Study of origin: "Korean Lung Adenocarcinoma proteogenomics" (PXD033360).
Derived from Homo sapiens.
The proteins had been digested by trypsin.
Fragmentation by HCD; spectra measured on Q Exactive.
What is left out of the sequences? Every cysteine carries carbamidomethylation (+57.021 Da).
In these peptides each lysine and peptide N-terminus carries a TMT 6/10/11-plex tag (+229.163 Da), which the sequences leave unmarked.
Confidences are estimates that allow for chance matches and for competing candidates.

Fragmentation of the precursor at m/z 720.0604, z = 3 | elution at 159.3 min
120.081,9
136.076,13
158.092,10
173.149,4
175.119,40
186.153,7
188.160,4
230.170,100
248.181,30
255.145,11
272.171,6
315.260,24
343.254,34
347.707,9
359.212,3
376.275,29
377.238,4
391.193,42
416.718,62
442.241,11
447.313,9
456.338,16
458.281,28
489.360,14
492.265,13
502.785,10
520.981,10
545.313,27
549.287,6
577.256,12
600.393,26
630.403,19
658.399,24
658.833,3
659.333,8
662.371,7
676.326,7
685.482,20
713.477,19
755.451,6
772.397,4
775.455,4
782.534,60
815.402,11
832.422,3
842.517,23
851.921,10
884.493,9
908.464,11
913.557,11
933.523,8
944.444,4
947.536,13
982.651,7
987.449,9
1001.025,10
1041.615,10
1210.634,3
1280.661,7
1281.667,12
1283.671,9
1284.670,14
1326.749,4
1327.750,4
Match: LISGIEAQLGDVRADSER 99%
Modifications: only the fixed ones
Calculated mass: 2157.1593 Da
Intensity explained: 53%
Cleavages seen: 11 of 17
Species: Homo sapiens
Peptide ends: one end was not made by the enzyme
Fragment matches:
| m/z | ion |
|---|---|
| 230.17 | whole tag |
| 416.72 | y7²⁺ |
| 391.19 | y3 |
| 175.12 | y1 |
| 343.25 | b1 |
| 600.39 | b4 |
| 315.26 | a1 |
| 842.52 | b6 |
| 685.48 | a5 |
| 713.48 | b5 |
| 456.34 | b2 |
| 577.26 | y5 |
| 908.46 | y17²⁺ |
| 913.56 | b7 |
| 442.24 | internal DVRA |
| 815.40 | y7-NH3 |
| 1041.62 | b8 |
| 851.92 | y16²⁺ |
| 158.09 | y1-NH3 |
| 884.49 | b15²⁺ |
| 987.45 | y9-NH3 |
| 1327.75 | b11 13C |
| 1326.75 | b11 |
| 832.42 | y7 |
| 658.83 | y12²⁺ |